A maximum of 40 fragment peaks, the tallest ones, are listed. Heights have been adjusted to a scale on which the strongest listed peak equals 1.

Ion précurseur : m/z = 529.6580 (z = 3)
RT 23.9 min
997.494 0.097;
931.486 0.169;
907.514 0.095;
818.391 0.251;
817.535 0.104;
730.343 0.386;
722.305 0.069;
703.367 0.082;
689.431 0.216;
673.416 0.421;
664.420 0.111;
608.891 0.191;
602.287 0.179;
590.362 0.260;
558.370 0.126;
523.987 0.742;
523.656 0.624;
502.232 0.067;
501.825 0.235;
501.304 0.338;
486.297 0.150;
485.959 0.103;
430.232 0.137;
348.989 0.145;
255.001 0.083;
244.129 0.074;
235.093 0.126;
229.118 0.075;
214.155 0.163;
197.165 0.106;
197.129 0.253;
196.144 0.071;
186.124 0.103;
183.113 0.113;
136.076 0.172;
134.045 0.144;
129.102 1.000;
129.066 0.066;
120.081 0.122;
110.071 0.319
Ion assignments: 214.155 [a2]; 501.825 [y9²⁺]; 523.656 [precursor-H2O³⁺]; 523.987 [precursor-NH3³⁺]; 558.370 [y10²⁺]; 590.362 [y5]; 608.891 [y11²⁺]; 673.416 [y12²⁺]; 689.431 [y6]
Peptide candidates:
1) QIETIGKKVSSKRI - 99%
Modifications: none; Elemental formula: C69H127N21O21; Calculated monoisotopic mass: 1585.9515 Da; Precursor mass error: +0.4 ppm; Bonds covered: 6 of 13; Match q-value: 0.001; Taxon: Homo sapiens; Neutral mass: 1585.952 Da

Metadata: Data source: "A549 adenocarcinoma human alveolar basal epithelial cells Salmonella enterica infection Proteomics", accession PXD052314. The study's record names Escherichia coli and Homo sapiens. Sample conditions: strain: A549; material: cells. Digestion enzyme: none used. Recorded with HCD fragmentation (instrument: Orbitrap Exploris 480).